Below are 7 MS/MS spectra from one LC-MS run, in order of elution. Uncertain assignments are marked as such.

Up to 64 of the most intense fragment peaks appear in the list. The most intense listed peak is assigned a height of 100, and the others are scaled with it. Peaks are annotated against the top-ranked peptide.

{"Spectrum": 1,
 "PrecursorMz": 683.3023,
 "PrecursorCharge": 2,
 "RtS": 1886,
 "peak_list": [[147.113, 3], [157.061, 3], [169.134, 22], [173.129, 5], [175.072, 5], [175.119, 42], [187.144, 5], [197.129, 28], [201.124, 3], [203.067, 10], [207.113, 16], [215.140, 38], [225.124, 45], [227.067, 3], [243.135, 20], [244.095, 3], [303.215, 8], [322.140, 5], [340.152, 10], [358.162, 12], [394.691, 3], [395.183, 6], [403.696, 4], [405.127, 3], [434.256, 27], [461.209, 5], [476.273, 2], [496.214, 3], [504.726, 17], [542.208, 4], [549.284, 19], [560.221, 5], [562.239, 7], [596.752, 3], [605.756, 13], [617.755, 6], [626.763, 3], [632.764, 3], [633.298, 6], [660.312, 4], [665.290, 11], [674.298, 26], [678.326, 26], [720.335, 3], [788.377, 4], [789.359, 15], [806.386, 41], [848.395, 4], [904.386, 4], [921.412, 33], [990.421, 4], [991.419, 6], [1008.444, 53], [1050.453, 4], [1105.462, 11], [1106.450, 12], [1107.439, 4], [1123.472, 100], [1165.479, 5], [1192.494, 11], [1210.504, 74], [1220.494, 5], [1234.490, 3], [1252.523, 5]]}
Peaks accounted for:
y1 +R 175.12
y2 +K 303.22
y3 +M 434.26
y4 +D 549.28
y5 +E 678.33
y6 +Q 806.39
y6(2+) 403.70
y7 +D 921.41
y7(2+) 461.21
y8 +S 1008.44
y8(2+) 504.73
y9 +D 1123.47
y9(2+) 562.24
y10 +S 1210.50
y10(2+) 605.76
b2 +[+42.0106]-LS 243.14
b3 +D 358.16
b5 +SD 560.22
y5-H2O 660.31
y6-H2O 788.38
y6-NH3 789.36
y6-H2O(2+) 394.69
y6-NH3(2+) 395.18
y7-NH3 904.39
y8-NH3 991.42
y8-NH3(2+) 496.21
y9-H2O 1105.46
y9-NH3 1106.45
y10-H2O 1192.49
y10-H2O(2+) 596.75
b2-H2O 225.12
b3-H2O 340.15
b5-H2O 542.21
a2 215.14
prec-H2O(2+) 674.30
int(SD-CO) 175.07
int(SD) 203.07
int(DQ) 244.10
int(SDSD) 405.13
Suggested sequence: [+42.0106]-LSDSDQEDMKR - 85%
Precursor mass error: +1.6 ppm
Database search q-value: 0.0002
Order not fixed by the main ion series: none

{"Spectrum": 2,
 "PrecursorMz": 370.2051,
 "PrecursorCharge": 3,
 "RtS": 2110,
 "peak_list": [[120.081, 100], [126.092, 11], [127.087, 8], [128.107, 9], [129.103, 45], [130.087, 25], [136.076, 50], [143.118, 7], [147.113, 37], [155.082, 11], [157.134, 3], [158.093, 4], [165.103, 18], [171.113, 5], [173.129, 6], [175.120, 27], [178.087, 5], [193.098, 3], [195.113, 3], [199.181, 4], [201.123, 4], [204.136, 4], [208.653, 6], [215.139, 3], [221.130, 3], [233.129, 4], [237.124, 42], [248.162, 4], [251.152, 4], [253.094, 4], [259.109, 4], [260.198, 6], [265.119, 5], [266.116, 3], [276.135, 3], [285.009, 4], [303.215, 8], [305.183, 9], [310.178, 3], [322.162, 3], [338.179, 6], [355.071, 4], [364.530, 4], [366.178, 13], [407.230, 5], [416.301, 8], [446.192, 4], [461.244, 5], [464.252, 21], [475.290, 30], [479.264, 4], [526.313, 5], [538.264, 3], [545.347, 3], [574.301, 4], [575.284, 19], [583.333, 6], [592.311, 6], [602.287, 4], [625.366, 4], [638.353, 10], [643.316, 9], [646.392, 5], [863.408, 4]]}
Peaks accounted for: no assignments
Suggested sequence: unknown

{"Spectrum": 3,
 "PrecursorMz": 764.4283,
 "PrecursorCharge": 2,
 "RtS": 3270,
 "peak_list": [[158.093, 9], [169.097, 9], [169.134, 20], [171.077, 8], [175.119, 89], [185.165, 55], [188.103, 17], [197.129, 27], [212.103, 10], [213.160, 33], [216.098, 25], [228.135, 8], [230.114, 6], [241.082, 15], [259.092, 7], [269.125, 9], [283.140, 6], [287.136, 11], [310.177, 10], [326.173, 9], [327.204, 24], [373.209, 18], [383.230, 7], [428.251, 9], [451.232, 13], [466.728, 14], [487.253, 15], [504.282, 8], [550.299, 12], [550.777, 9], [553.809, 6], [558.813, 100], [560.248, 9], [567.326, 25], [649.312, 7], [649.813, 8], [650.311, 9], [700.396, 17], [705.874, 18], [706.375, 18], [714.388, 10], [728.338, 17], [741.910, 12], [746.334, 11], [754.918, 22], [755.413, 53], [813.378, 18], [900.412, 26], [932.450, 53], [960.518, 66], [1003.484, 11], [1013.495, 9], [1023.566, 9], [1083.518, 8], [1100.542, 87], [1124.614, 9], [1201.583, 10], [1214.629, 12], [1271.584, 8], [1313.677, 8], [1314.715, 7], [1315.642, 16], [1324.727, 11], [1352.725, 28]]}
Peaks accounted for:
y1 +R 175.12
y4 +TVE 504.28
y6 +PV 700.40
y8 +PY 960.52
y9(2+) +R 558.81
y12(2+) +PVD 714.39
b2 +VP 197.13
b5 +VDR 567.33
b9 1023.57
b10 +T 1124.61
b12 +VE 1352.73
y1-NH3 158.09
y2-NH3 287.14
y4-NH3 487.25
y10-NH3 1214.63
y11-NH3 1313.68
y12-NH3(2+) 705.87
b5-NH3 550.30
b10-H2O(2+) 553.81
a2 169.13
a12 1324.73
prec-H2O(2+) 754.92
prec-NH3(2+) 755.41
y12-NH3(2+)+i 706.38
Suggested sequence: VPVDRPYPVTVER with an M+1 precursor - 90%
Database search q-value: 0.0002
Order not fixed by the main ion series: V3-D4, P6-Y7, P8-V9, V11-E12

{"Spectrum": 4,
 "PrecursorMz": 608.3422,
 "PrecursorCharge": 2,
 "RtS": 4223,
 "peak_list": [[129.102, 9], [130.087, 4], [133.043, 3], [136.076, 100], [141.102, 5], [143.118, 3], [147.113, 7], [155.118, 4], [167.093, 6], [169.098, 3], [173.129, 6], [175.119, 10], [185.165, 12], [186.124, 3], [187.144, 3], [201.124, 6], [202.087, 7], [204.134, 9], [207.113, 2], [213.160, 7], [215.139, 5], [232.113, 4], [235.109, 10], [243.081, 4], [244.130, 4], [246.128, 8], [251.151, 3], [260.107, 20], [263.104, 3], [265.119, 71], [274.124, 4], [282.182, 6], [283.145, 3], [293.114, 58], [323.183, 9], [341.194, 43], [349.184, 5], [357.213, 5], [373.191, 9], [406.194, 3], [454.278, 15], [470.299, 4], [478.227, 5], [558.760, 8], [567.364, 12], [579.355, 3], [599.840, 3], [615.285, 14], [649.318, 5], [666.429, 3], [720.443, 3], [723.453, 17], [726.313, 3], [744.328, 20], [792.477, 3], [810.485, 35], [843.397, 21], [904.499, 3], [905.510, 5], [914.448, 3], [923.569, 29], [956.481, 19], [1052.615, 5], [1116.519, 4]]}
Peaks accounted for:
y1 +K 147.11
y2 +H[+57.0215] 341.19
y3 +L 454.28
y4 +L 567.36
y5 +V 666.43
y6 +G 723.45
y7 +S 810.49
y8 +L 923.57
y9 +E 1052.62
b2 +YE 293.11
b3 +L 406.19
b6 +SGV 649.32
y1-H2O 129.10
y1-NH3 130.09
y2-H2O 323.18
y7-H2O 792.48
a2 265.12
int(LS-CO) 173.13
int(VL-CO) 185.17
int(LS) 201.12
int(VL) 213.16
int(SGV) 244.13
int(LSGV) 357.21
Imm-Y 136.08
Suggested sequence: YELSGVLLH[+57.0215]K - 75%

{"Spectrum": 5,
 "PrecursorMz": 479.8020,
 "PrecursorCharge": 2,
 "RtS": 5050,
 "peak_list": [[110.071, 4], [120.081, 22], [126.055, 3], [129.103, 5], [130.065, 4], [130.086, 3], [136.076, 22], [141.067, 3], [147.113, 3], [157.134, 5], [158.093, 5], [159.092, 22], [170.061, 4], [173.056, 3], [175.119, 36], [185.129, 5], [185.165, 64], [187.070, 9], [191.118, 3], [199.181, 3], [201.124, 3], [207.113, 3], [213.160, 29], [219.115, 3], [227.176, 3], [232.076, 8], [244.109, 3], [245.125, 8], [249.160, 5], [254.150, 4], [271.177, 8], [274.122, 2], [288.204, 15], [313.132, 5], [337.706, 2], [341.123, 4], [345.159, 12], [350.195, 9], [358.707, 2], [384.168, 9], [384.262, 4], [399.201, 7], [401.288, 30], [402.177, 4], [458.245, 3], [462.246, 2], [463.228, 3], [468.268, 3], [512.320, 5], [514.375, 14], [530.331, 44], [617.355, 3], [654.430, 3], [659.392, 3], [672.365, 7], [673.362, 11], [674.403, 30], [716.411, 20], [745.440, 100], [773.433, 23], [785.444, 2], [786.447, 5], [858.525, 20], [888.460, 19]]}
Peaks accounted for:
y1 +R 175.12
y2 +I 288.20
y3 +I 401.29
y4 +L 514.38
y5 +C[+57.0215] 674.40
y5(2+) 337.71
y6 +A 745.44
y7 +L 858.53
b2 +VL 213.16
y1-NH3 158.09
y2-NH3 271.18
y3-NH3 384.26
a2 185.17
int(LA-CO) 157.13
int(LA) 185.13
int(LI-CO) 199.18
int(LI) 227.18
int(AC[+57.0215]) 232.08
int(C[+57.0215]L) 274.12
int(LAC[+57.0215]) 345.16
int(LAC[+57.0215]L) 458.25
Suggested sequence: VLAC[+57.0215]LIIR with an M+1 precursor - 99%
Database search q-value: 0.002
Order not fixed by the main ion series: none

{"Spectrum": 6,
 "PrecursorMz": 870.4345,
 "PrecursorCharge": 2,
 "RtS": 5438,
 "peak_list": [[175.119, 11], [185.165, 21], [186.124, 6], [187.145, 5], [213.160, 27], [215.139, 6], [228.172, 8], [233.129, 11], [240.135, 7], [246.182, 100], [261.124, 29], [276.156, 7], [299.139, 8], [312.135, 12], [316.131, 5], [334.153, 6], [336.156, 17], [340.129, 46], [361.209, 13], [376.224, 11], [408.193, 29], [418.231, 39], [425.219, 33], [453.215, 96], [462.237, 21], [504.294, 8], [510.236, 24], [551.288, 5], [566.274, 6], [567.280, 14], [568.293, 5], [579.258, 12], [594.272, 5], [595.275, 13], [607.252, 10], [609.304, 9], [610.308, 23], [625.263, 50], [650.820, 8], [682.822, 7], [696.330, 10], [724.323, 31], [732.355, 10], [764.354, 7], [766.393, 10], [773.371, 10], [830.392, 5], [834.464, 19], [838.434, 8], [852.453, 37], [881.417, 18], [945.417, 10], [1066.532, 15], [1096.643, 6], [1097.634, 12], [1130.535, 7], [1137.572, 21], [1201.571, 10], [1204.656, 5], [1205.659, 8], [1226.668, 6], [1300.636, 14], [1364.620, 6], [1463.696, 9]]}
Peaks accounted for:
y1 +R 175.12
y4 +VFM[+15.9949] 568.29
y6 +FD 830.39
y7 +D 945.42
y8 +K[+57.0215] 1130.54
y9 +A 1201.57
y10(2+) +Y 682.82
y11(2+) +Y 764.35
b2 +VL 213.16
b3 +Y 376.22
y4-CH4SO 504.29
y6-CH4SO 766.39
y7-CH4SO 881.42
y8-CH4SO 1066.53
y9-CH4SO 1137.57
y10-CH4SO 1300.64
y10-CH4SO(2+) 650.82
y11-CH4SO 1463.70
y11-CH4SO(2+) 732.36
a2 185.17
prec-CH4SO(2+) 838.43
Suggested sequence: VLYYAK[+57.0215]DFDVFM[+15.9949]R - 40%

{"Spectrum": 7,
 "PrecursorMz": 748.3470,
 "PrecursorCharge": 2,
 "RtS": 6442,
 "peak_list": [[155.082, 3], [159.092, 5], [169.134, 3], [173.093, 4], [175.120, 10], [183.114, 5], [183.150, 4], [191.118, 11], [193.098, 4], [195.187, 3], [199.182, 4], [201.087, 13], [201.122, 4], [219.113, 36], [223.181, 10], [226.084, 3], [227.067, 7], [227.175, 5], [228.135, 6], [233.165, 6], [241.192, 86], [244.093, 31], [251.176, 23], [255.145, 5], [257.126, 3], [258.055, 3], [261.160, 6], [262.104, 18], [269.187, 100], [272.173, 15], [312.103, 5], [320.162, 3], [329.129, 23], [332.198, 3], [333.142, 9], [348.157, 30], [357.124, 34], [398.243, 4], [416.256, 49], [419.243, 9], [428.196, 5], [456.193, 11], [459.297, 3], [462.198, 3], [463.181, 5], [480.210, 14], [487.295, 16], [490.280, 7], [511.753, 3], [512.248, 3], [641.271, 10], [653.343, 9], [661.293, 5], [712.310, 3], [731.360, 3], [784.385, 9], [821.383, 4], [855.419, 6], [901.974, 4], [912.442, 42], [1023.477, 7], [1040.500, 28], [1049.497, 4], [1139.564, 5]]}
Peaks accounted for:
y1 +R 175.12
y2 +P 272.17
y3 +F 419.24
y4 +A 490.28
y5 +Y 653.34
y6 +M 784.39
y7 +A 855.42
y8 +G 912.44
y9 +Q 1040.50
y10 +V 1139.56
b2 +C[+57.0215]N[-17.0265] 258.06
b3 +V 357.12
b4 +V 456.19
b6 +QG 641.27
b7 +A 712.31
y2-NH3 255.15
y9-NH3 1023.48
a3 329.13
a4 428.20
int(QGA) 257.13
Suggested sequence: C[+57.0215]N[-17.0265]VVQGAMYAFPR - 70%

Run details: The sample was taken from Bombyx mori. Recorded for this sample: material: whole animal; time: pupa, day 3 post-pupation; stage: pupa. Digestion was done with trypsin. Acquisition details: instrument Orbitrap Exploris 480, fragmentation HCD.